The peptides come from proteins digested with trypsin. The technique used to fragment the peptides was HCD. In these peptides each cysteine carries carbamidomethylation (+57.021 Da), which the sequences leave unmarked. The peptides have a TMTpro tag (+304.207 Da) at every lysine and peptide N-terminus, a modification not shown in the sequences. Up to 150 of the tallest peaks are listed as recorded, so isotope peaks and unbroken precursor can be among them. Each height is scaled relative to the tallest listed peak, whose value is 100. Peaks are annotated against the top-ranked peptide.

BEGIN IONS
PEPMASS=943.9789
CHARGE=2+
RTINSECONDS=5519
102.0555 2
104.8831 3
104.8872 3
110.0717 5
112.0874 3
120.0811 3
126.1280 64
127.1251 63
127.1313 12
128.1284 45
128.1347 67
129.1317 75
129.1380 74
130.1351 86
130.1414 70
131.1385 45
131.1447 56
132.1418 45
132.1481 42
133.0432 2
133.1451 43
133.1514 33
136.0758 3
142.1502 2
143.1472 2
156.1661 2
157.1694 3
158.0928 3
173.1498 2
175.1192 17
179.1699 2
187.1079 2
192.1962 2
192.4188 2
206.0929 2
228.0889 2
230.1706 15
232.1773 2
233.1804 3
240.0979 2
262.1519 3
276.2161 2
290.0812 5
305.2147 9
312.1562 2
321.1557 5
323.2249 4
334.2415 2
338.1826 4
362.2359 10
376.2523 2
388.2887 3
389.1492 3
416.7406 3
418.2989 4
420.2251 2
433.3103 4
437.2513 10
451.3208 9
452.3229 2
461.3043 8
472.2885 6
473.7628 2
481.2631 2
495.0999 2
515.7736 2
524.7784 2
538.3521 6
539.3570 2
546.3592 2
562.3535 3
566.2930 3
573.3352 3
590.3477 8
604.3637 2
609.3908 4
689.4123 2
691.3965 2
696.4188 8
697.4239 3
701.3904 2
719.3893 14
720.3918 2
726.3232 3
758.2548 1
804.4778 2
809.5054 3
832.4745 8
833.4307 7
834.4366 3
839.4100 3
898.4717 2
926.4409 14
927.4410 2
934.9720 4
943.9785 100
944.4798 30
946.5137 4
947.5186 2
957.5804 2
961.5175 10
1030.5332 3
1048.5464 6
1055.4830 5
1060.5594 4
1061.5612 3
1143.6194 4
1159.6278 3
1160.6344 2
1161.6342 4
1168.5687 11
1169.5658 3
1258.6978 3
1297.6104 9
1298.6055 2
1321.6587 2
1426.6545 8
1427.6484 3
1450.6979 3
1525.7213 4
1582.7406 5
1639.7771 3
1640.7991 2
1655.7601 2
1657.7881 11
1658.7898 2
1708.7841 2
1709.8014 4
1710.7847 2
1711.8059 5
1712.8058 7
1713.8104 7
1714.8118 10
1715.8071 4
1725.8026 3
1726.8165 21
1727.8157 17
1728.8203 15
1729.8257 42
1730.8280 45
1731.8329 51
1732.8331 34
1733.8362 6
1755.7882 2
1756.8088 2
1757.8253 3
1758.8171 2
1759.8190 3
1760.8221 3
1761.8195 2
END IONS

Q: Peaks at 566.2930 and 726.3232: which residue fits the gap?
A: Between the peaks lies a gap of 160.0302, matching cysteine (C) with carbamidomethylation, for which the residue mass is 160.0306.

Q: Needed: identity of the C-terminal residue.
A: It is arginine (R).

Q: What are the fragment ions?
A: imm E = 102.0555; imm R-NH3 = 112.0874; reporter ion = 126.1280; reporter ion = 127.1251; reporter ion = 127.1313; reporter ion = 128.1284; reporter ion = 128.1347; reporter ion = 129.1317; reporter ion = 129.1380; reporter ion = 130.1351; reporter ion = 130.1414; reporter ion = 131.1385; reporter ion = 131.1447; reporter ion = 132.1418; reporter ion = 132.1481; imm C(cam) = 133.0432; reporter ion = 133.1451; reporter ion = 133.1514; imm Y = 136.0758; y1-NH3+ = 158.0928; y1+ = 175.1192; int. CE = 290.0812; tag ion = 305.2147; y2-NH3+ = 321.1557; a1+ = 334.2415; y2+ = 338.1826; b1+ = 362.2359; int. CEV = 389.1492; y3-NH3+ = 420.2251; a2+ = 433.3103; y3+ = 437.2513; b2+ = 461.3043; a3+ = 562.3535; y4+ = 566.2930; b3+ = 590.3477; a4+ = 691.3965; b4+ = 719.3893; b4+ iso1 = 720.3918; y5+ = 726.3232; a5+ = 804.4778; b5+ = 832.4745; y6+ = 839.4100; y7+ = 926.4409; y7+ iso1 = 927.4410; precursor-H2O++ = 934.9720; precursor++ = 943.9785; precursor++ iso1 = 944.4798; b6+ = 961.5175; b7-H2O+ = 1030.5332; b7+ = 1048.5464; y8+ = 1055.4830; b8-H2O+ = 1143.6194; b8+ = 1161.6342; y9+ = 1168.5687; y9+ iso1 = 1169.5658; y10+ = 1297.6104; y10+ iso1 = 1298.6055; b9+ = 1321.6587; y11+ = 1426.6545; y11+ iso1 = 1427.6484; b10+ = 1450.6979; y12+ = 1525.7213

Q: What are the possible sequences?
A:
1. GVEELESLCEVYR - very strong

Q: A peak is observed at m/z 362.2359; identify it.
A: m/z 362.2359 is assigned as b1+, that is, the first residue (G), charge 1+.